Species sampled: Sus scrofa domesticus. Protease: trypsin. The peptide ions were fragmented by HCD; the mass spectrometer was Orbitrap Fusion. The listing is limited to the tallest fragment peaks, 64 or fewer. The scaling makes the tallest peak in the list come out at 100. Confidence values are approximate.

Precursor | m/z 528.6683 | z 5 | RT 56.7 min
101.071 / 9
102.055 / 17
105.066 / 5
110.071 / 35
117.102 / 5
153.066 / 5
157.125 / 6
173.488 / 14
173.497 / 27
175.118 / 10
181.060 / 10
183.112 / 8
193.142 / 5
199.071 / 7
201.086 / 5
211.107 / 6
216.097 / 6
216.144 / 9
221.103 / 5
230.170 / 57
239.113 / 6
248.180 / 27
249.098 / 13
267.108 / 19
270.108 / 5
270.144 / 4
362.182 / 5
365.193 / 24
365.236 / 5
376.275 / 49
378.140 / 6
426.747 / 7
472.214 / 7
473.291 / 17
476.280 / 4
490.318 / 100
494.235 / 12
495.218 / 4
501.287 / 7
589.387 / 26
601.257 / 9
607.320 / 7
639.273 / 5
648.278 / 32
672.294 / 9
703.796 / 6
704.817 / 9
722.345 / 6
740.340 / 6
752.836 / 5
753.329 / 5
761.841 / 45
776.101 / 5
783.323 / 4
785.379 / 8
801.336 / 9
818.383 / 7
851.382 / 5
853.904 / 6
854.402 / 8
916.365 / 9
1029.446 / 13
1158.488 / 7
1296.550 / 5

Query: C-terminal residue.
Lysine, i.e. K.

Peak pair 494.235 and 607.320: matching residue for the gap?
The separation is 113.085, consistent with leucine or isoleucine (L/I) at residue mass 113.084.

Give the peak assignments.
  376.275 y1+ +K[+229.1629]
  490.318 y2+ +N
  589.387 y3+ +V
  365.193 b3+ +VQH
  494.235 b4+ +E
  607.320 b5+ +L
  722.345 b6+ +D
  851.382 b7+ +E
  761.841 b13++
  818.383 b14++ +I
  853.904 b15++ +A
  473.291 y2-NH3+
  211.107 b2-NH3+
  752.836 b13-H2O++
  753.329 b13-NH3++
  201.086 int(EA)
  216.097 int(SQ)
  239.113 int(HE-CO)
  249.098 int(HE-H2O)
  267.108 int(HE)
  472.214 int(ERAD)
  495.218 int(HELD)
  101.071 immonium Q
  102.055 immonium E
  110.071 immonium H
  230.170 cleaved tag
  854.402 b15++ isotope

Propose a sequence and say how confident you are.
1. VQHELDEAEERADIAESQVNK[+229.1629] [99%]

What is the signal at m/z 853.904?
The annotation at m/z 853.904 is b15++, which stands for the first 15 residues (VQHELDEAEERADIA), charge 2+.

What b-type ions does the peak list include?
b3, b4, b5, b6, b7, b13, b14 and b15.

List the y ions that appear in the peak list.
y1, y2 and y3.

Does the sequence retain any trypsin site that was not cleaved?
The enzyme failed to cut after R11, giving a count of 1.